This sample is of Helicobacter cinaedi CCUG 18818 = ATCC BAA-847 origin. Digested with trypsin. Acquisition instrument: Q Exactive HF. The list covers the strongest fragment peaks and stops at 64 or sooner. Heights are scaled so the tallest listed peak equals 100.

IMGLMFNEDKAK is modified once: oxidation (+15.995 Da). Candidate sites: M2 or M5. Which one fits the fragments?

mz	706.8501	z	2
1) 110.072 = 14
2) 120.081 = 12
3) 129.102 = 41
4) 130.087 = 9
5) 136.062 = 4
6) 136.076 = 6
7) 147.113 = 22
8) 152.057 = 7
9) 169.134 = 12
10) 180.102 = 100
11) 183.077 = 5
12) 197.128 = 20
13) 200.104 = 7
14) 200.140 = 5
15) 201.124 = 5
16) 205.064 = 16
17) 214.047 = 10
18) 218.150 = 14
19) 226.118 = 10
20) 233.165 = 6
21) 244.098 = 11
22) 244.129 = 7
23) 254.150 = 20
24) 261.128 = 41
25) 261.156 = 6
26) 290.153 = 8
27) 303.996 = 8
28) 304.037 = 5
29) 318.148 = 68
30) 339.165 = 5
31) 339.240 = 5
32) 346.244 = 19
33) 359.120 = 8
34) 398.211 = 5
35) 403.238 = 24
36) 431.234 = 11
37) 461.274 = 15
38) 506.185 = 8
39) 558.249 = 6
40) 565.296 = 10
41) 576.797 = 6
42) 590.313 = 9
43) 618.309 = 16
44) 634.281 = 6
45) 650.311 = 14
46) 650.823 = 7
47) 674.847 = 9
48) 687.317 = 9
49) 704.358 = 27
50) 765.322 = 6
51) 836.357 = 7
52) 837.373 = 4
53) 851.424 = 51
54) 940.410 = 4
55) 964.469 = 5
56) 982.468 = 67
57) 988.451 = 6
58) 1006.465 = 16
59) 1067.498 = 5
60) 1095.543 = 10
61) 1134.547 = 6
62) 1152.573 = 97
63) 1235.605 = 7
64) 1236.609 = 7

The site that agrees with b3 at 318.148, y8 at 982.468 and y10 at 1152.573 is M2 and not M5. Position of the modification: M2. Written out: IM[+15.9949]GLMFNEDKAK.

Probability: 99%
Explained peaks:
y10: 1152.573
b3: 318.148
y8: 982.468
y7: 851.424
y1-H2O: 129.102
b2: 261.128
y6: 704.358
a4: 403.238
y1: 147.113
b2-CH4SO: 197.128
b3-CH4SO: 254.150
y3: 346.244
y11-CH4SO^2+: 618.309
int(M[+15.9949]G): 205.064
y4: 461.274
y11^2+: 650.311
y2: 218.150
imm(F): 120.081
b4: 431.234
y9: 1095.543
y5: 590.313
parent-CH4SO^2+: 674.847
y1-NH3: 130.087
int(NED): 359.120
int(FNED): 506.185
a3: 290.153
y11-CH4SO 13C: 1236.609
int(DK): 244.129
y11-CH4SO: 1235.605
y10-H2O: 1134.547
y10^2+: 576.797
y2-H2O: 200.140
y8-H2O: 964.469
y2-NH3: 201.124